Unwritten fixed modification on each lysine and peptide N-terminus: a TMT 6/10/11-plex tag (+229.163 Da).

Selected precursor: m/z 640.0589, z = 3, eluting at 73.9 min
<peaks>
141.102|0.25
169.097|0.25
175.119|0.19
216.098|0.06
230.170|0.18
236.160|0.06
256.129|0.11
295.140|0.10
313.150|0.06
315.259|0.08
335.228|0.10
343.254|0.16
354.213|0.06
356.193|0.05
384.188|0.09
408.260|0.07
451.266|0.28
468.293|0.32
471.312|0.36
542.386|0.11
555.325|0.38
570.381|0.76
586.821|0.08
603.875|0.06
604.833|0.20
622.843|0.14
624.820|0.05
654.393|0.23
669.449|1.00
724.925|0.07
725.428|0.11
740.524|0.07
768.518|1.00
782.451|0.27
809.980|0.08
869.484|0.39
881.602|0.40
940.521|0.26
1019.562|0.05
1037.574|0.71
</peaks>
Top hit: IQVVVLPASGAVSPPVR
Assignment confidence: very strong, 99%
Theoretical neutral mass: 1917.1614 Da
Precursor mass error: -3.4 ppm
Explained intensity: 88%
Cleavages seen: 14 of 16
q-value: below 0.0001
Protein: Basement membrane-specific heparan sulfate proteoglycan core protein (HSPG2, F7DMY7)
Order taken from the database: P14-V16
Fragment assignments: int. PA-CO at 141.102, int. PA at 169.097, y(1) at 175.119, int. ASG at 216.098, tag ion at 230.170, int. PAS at 256.129, int. PASG at 313.150, a(1) at 315.259, b(1) at 343.254, y(3)-NH3 at 354.213, int. PASGA at 384.188, y(4)-NH3 at 451.266, y(4) at 468.293, b(2) at 471.312, a(3) at 542.386, y(5) at 555.325, b(3) at 570.381, y(6) at 654.393, b(4) at 669.449, y(7) at 725.428, a(5) at 740.524, b(5) at 768.518, y(8) at 782.451, y(9) at 869.484, b(6) at 881.602, y(10) at 940.521, y(11)-H2O at 1019.562, y(11) at 1037.574

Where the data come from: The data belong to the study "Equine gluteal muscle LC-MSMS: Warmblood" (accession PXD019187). The sample material stems from Equus caballus. The study asks which molecular changes drive myofibrillar myopathy (MFM) in Warmblood horses. Gluteus medius biopsies from 5 MFM and 4 control Warmblood horses were profiled by TMT10 quantitative proteomics alongside a separate mRNA-seq dataset. Enzyme used for proteolysis: trypsin. The spectra were recorded on Q Exactive HF.